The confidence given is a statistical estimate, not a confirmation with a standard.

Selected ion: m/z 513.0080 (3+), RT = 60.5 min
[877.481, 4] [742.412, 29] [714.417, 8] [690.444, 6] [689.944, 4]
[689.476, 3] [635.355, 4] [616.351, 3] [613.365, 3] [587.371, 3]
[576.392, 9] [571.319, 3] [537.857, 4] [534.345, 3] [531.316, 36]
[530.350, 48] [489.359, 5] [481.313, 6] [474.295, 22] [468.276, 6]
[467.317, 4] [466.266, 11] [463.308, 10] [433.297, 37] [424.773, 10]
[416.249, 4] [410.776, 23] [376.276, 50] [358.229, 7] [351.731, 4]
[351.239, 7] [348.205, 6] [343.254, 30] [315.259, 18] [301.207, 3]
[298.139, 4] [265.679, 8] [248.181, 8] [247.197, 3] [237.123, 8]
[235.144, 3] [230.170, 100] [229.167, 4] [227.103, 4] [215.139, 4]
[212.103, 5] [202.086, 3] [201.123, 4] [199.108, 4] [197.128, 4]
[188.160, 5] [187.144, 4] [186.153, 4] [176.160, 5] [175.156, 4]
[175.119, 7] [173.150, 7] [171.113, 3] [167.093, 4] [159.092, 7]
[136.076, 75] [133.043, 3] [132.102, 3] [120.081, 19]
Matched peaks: Imm-F (120.081), cleaved tag (230.170), b2(2+) (351.239), y1 (376.276), b3(2+) (424.773), y2 (463.308), b4(2+) (481.313), b5(2+) (537.857), y3 (576.392), y4 (689.476)
Peptide matches:
  [TMT6plex]-K[TMT6plex]NFILSK[TMT6plex] [99%]
PTMs: a TMT 6/10/11-plex tag on the N-terminus, a TMT 6/10/11-plex tag on K1 and a TMT 6/10/11-plex tag on K7 | Molecular formula: C64[13C]12H128N13[15N]3O16 | Calculated monoisotopic mass: 1536.0008 Da | Precursor mass error: +0.9 ppm | Bond coverage: 5 of 6 | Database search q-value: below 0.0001 | Protein: E3 ubiquitin-protein ligase RNF114 (Rnf114, Q9ET26) | Location: 97-103 | Species: Mus musculus | Measured neutral mass: 1536.002 Da | Order taken from the database: K1-N2

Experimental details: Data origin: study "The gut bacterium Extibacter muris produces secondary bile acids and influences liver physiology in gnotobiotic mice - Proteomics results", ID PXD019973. The sample analysed here came from Mus musculus. Sample details: material: liver. Proteolysis: trypsin. Spectra were acquired on Q Exactive HF.